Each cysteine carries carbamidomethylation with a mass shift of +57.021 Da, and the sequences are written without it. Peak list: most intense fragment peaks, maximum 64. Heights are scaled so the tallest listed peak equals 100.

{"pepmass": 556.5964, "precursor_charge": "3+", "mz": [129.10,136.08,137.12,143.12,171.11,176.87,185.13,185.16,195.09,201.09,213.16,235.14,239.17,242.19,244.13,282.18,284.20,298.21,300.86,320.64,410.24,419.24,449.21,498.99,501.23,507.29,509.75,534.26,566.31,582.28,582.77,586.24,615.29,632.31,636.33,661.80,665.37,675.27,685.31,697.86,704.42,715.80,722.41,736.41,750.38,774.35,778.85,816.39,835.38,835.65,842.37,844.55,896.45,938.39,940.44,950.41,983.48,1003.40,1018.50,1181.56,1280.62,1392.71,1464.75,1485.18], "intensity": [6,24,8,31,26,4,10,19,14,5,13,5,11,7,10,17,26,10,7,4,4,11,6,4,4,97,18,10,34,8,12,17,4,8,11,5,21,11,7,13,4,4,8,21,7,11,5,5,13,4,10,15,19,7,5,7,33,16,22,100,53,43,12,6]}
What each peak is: {"185.13": "y1 +R(+10.01)", "282.18": "y2 +P", "419.24": "y3 +H", "566.31": "y4 +F", "665.37": "y5 +V", "736.41": "y6 +A", "896.45": "y7 +C", "983.48": "y8 +S", "195.09": "b2 +GH", "586.24": "b5 +YNN", "685.31": "b6 +V", "1003.40": "b9 +SCA", "136.08": "immonium Y"}
Candidate: GHYNNVSCAVFHPR(+10.01)
Assignment confidence: almost certain
Modified residues: a heavy SILAC label on R14; Error: +0.7 ppm; Share of listed intensity explained: 25%; Backbone bonds with an ion: 10 of 13; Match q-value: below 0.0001; Residues whose order the peaks leave open: G1-H2, Y3-N5

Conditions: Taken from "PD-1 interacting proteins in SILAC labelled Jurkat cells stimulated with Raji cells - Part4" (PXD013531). The sample under study is from Homo sapiens. The digest was prepared with trypsin. What were the spectra measured on? Orbitrap Fusion Lumos. Peaks come from MaxQuant's processed lists, in which most multiply charged fragments are given as 1+.